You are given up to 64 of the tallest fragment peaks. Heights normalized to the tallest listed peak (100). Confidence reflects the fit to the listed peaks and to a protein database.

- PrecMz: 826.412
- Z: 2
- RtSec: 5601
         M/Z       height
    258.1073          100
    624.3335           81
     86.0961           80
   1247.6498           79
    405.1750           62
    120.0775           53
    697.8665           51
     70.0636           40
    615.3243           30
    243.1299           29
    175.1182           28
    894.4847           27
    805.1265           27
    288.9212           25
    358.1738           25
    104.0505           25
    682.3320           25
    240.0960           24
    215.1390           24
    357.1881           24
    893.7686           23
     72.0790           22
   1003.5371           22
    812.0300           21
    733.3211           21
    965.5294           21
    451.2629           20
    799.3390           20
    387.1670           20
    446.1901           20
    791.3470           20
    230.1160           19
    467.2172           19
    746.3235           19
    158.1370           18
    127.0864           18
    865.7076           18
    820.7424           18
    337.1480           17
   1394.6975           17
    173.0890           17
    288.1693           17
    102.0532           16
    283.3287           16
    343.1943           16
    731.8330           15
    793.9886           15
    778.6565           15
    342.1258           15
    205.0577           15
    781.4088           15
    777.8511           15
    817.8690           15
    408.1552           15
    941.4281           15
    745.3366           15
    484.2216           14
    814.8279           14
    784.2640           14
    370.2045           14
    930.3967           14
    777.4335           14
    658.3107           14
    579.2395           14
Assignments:
  175.1182 y1 +R
  451.2629 y3 +LY
  682.3320 y5 +C[Carbamidomethyl]A
  781.4088 y6 +V
  894.4847 y7 +L
  965.5294 y8 +A
  1247.6498 y11 +PGQ
  624.3335 y11++
  1394.6975 y12 +F
  697.8665 y12++
  258.1073 b2 +EQ
  405.1750 b3 +F
  240.0960 b2-H2O
  387.1670 b3-H2O
  484.2216 b4-H2O
  102.0532 a1
  230.1160 a2
  370.2045 internal GQAL
  70.0636 Imm-P
  72.0790 Imm-V
  86.0961 Imm-L/I
Match: EQFPGQALVC[Carbamidomethyl]ALYR
Reliability: 0.90
Other possibilities: nothing close
Chemical formula: C74H114N20O21S
Monoisotopic mass: 1650.8188 Da
Bonds covered: 8 of 13
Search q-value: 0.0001
Source protein: Tryptophanase (tnaA, I3R0J3)
Location: 355-368
Organism: Haloferax mediterranei
Observed mass: 1650.809 Da

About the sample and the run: The sample was taken from Haloferax mediterranei ATCC 33500. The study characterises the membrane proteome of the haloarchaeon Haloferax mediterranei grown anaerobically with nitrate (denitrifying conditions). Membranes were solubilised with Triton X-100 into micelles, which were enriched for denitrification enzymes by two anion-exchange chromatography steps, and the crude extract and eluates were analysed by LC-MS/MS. Experimental condition: strain: R-4 (ATCC 33500); material: membrane fraction (detergent micelles); genotype: wild type; treatment: anaerobic with 50 mM nitrate (denitrifying); time: 6 days anaerobic incubation; medium: 20% salt water with 0.5% yeast extract; extract: Triton X-100 solubilised membrane proteins; method: reversed-phase peptide LC, positive ESI QTOF, Auto MS/MS. The proteins underwent trypsin digestion. The fragments were produced by CID.